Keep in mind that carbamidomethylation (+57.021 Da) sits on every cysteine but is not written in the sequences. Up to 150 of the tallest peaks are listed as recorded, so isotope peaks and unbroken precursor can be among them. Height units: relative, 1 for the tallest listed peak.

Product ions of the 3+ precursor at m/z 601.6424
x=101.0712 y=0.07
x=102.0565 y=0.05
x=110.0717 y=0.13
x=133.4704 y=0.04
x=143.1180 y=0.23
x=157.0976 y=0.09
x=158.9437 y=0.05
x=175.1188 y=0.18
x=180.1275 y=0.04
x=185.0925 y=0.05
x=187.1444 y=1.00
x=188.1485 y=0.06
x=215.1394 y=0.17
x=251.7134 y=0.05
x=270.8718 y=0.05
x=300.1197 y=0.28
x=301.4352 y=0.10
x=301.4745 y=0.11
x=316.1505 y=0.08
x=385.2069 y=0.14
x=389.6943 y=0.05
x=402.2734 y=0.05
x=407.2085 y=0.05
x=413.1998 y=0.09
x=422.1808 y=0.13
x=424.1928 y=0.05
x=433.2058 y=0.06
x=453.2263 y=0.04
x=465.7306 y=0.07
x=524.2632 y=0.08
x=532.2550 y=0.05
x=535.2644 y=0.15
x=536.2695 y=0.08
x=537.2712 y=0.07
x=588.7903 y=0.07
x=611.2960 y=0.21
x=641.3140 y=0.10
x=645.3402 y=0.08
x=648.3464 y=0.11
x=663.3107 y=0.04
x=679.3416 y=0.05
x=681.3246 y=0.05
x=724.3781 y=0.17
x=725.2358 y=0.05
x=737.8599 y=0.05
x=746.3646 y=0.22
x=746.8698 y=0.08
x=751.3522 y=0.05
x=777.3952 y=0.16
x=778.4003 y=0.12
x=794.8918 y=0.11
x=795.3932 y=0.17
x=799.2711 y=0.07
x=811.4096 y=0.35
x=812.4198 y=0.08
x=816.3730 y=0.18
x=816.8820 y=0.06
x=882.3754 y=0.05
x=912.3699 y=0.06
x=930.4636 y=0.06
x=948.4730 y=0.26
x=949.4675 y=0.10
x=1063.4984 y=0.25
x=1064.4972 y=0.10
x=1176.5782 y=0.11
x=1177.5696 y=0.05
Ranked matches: {"TLPSDLLDHSISAFMR": 0.99}
Modified residues: none | Chemical formula: C79H127N21O25S | Theoretical neutral mass: 1801.9033 Da | Backbone bonds with an ion: 12 of 15 | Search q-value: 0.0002 | Neutral mass: 1801.905 Da | Order not shown by the fragments: T1-L2, S4-D5, F14-M15
Marked peaks: immonium H 110.0717 | int PS-28 157.0976 | y1 175.1188 | int PS 185.0925 | a2 187.1444 | a2 13C 188.1485 | b2 215.1394 | int PSD 300.1197 | int SDL 316.1505 | int LPSD 413.1998 | y3 453.2263 | y8-18^2 465.7306 | y4 524.2632 | y9^2 532.2550 | y10^2 588.7903 | y5 611.2960 | int PSDLLD 641.3140 | y11^2 645.3402 | y6 724.3781 | y13-17^2 737.8599 | y13^2 746.3646 | y13^2 13C 746.8698 | y14^2 794.8918 | y14^2 13C 795.3932 | y7 811.4096 | y7 13C 812.4198 | y8-18 930.4636 | y8 948.4730 | y9 1063.4984 | y9 13C 1064.4972 | y10 1176.5782

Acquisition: The sample was taken from Sus scrofa domesticus. The proteins underwent trypsin digestion. Instrument: Q Exactive HF (fragmentation by HCD).